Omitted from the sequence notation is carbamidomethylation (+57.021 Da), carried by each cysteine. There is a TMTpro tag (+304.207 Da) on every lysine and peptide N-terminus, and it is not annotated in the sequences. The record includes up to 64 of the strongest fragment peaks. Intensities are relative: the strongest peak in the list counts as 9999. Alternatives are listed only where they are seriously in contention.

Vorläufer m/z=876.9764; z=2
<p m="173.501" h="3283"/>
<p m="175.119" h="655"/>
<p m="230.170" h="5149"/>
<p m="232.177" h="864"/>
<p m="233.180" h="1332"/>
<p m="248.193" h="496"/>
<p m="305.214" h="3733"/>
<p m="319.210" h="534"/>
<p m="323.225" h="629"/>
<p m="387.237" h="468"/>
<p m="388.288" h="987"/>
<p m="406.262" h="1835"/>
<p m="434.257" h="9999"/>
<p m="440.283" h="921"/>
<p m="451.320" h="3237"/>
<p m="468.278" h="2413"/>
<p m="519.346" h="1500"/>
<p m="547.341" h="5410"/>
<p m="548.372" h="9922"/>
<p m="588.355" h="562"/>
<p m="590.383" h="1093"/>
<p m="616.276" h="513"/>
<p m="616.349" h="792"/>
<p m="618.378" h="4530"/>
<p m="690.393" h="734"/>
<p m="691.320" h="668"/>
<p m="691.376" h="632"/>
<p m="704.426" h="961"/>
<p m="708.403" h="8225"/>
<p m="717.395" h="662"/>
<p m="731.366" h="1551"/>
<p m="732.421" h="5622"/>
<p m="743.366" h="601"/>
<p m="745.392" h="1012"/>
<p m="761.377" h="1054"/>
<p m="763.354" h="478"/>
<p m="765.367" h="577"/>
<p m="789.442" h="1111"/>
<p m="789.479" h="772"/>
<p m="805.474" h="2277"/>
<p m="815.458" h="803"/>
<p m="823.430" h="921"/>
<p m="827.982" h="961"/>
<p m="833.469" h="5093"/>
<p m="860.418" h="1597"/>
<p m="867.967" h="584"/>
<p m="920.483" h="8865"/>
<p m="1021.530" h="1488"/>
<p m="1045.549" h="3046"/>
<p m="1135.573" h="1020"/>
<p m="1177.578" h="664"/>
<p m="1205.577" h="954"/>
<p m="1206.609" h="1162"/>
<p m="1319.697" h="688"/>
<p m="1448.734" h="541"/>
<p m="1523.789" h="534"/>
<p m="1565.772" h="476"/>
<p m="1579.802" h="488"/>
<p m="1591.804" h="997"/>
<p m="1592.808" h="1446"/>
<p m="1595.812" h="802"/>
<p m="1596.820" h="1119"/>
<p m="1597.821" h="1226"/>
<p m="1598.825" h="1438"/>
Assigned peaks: 451.320 [y1 +K]; 548.372 [y2 +P]; 708.403 [y3 +C]; 823.430 [y4 +D]; 920.483 [y5 +P]; 1021.530 [y6 +T]; 1135.573 [y7 +N]; 1206.609 [y8 +A]; 1319.697 [y9 +L]; 434.257 [b1 +E]; 547.341 [b2 +L]; 618.378 [b3 +A]; 732.421 [b4 +N]; 833.469 [b5 +T]; 1045.549 [b7 +PD]; 1205.577 [b8 +C]; 690.393 [y3-H2O]; 691.376 [y3-NH3]; 815.458 [b5-H2O]; 406.262 [a1]; 519.346 [a2]; 590.383 [a3]; 704.426 [a4]; 805.474 [a5]; 1177.578 [a8]; 867.967 [prec-H2O++]; 305.214 [tag ion]
Candidate peptides:
- ELANTPDCPK - high, 99%
PTMs: only the fixed ones
Bond coverage: 9 of 9
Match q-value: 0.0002
Protein: Phosphatidylinositol transfer protein beta isoform (Pitpnb, P53812)
Residues the ladder does not order: none

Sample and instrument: The sample was taken from Rattus norvegicus. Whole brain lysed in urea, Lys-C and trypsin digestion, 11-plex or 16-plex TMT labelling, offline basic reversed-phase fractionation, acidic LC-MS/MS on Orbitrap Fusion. Conditions of this sample: material: whole brain. Proteolytic enzyme: trypsin. Data were collected with HCD fragmentation on Orbitrap Fusion.